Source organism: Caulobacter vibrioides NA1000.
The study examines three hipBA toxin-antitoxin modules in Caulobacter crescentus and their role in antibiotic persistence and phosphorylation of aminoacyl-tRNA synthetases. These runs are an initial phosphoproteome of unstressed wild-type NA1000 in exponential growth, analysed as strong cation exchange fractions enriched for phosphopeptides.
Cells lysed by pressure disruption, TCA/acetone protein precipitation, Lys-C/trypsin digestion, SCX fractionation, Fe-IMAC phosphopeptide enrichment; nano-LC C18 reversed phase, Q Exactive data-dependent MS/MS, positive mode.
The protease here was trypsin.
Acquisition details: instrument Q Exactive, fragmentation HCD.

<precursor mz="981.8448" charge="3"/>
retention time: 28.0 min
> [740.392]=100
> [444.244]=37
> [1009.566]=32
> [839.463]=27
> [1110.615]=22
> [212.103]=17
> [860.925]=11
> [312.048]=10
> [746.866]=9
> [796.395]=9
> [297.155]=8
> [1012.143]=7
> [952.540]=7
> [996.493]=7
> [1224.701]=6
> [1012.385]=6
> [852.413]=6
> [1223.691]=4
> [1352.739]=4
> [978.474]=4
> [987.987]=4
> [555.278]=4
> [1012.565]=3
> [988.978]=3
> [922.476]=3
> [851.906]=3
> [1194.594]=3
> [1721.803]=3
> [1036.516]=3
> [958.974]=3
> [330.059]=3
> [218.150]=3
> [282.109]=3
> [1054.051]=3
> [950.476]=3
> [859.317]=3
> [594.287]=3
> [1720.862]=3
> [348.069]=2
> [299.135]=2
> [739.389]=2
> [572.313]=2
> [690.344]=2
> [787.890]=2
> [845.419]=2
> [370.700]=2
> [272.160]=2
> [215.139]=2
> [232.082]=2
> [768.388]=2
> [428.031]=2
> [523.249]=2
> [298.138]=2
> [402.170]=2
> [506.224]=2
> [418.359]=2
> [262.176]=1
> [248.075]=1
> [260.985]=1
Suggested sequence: NPSPTFVHGVNGLGDVELTGLVPAQPEAK 0.99
Calculated mass: 2942.5138 Da; Precursor error: -0.4 ppm; Explained intensity: 79%; Cleavages seen: 13 of 28; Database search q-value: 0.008; Protein match: Inosine-uridine nucleoside N-ribohydrolase (CCNA_02698, A0A0H3CBA8); Residues: 77-105; Organism: Caulobacter vibrioides; Observed mass: 2942.513 Da; Order not fixed by the main ion series: N1-P2, P4-V10, N11-D15, P23-Q25, P26-E27, A28-K29
Annotation: 218.150 is y2; 444.244 is y4; 740.392 is y7; 370.700 is y7++; 839.463 is y8; 952.540 is y9; 1009.566 is y10; 1110.615 is y11; 1223.691 is y12; 1352.739 is y13; 212.103 is b2; 299.135 is b3; 1036.516 is b10; 746.866 is b15++; 796.395 is b16++; 860.925 is b17++; 996.493 is b20++; 555.278 is y5-NH3; 282.109 is b3-NH3; 787.890 is b16-NH3++; 851.906 is b17-H2O++; 958.974 is b19-H2O++; 987.987 is b20-NH3++; 215.139 is internal LT; 272.160 is internal LTG; 297.155 is internal PAQ; 298.138 is internal PEA; 523.249 is internal PAQPE; 594.287 is internal PAQPEA; 852.413 is b17-H2O++ 13C